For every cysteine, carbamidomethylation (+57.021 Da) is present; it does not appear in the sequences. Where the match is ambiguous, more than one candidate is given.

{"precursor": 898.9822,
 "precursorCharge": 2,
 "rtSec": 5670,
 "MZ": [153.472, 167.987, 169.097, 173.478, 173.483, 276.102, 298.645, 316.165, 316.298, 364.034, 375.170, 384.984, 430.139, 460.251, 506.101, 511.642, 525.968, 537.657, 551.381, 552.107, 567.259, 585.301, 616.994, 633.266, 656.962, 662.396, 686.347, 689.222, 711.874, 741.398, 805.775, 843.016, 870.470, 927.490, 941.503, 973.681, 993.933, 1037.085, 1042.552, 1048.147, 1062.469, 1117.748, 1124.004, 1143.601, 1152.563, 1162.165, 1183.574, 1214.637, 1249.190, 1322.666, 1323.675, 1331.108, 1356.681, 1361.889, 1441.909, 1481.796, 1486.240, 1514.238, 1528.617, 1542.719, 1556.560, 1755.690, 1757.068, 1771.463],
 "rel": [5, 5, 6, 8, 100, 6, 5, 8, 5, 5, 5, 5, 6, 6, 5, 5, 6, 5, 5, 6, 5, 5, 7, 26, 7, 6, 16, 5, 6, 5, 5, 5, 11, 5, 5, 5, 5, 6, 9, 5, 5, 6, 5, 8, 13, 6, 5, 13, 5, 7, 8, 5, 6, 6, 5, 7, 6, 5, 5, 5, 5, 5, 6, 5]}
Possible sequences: {"APFPAVATTAALPVEADR": 0.90}
Formula: C81H129N21O25; Matched intensity: 18%; Bonds covered: 8 of 17; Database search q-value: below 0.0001; Source protein: Uncharacterized protein (CHLRE_13g563150v5, A8HR93); Protein positions: 274-291; Protein's organism: Chlamydomonas reinhardtii; Observed mass: 1795.950 Da; Order not fixed by the main ion series: A1-P2, P4-V6, A11-L12, P13-R18
Peak annotations: 169.097 b2 | 316.165 b3 | 686.347 y6 | 741.398 y15 2+ | 870.470 y8 | 927.490 b10 | 941.503 y9 | 1042.552 y10 | 1143.601 y11 | 1214.637 y12 | 1481.796 y15

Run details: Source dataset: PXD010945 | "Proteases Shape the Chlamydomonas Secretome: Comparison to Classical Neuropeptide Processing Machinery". Source species: Chlamydomonas reinhardtii. Recorded for this sample: material: soluble secretome of mating gametes; extract: SDS-PAGE gel slice, tryptic digest. For digestion, trypsin was used. Fragmentation: HCD; instrument: Orbitrap Fusion.